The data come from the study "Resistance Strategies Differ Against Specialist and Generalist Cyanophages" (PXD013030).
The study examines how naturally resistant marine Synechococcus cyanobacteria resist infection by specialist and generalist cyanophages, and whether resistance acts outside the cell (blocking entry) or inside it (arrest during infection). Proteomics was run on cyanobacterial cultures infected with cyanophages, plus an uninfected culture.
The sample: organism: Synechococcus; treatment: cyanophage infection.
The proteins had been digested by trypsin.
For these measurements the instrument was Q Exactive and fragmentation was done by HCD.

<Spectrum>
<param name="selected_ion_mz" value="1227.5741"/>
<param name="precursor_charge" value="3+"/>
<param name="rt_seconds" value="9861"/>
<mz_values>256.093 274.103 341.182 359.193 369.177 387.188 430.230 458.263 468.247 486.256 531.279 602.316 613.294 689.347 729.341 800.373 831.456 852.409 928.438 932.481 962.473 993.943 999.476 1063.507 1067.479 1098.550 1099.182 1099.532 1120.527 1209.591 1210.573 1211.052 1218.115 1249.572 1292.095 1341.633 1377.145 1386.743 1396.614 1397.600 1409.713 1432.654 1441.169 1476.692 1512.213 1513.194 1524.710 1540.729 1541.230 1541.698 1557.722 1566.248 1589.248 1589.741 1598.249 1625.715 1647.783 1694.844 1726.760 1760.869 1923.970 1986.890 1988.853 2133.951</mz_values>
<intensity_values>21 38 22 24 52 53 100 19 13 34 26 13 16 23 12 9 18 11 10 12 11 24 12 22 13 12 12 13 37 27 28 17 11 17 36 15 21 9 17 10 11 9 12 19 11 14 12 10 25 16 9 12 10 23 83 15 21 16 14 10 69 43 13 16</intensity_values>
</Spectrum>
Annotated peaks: y4 (430.23); y5 +T (531.28); y6 +A (602.32); y7 +S (689.35); y8 +Y (852.41); y10 +PN (1063.51); y11 +G (1120.53); y12 +E (1249.57); y13 +M[+15.9949] (1396.61); y15 +TQ (1625.72); y16 +T (1726.76); y18 +PY (1986.89); y18^2 (993.94); y19 +F (2133.95); y19^2 (1067.48); y21^2 +TK[+58.0055] (1211.05); y29^2 (1598.25); y30^2 +V (1647.78); b3 +ADS (274.10); b4 +L (387.19); b5 +V (486.26); b16 (1694.84); y25-H2O^2 (1432.65); b3-H2O (256.09); b4-H2O (369.18); b5-H2O (468.25); a4 (359.19); a5 (458.26)
Assignment: ADSLVNGAAQAVYTK[+58.0055]FPYTTQM[+15.9949]EGPNYSATPEGK (confidence 0.70)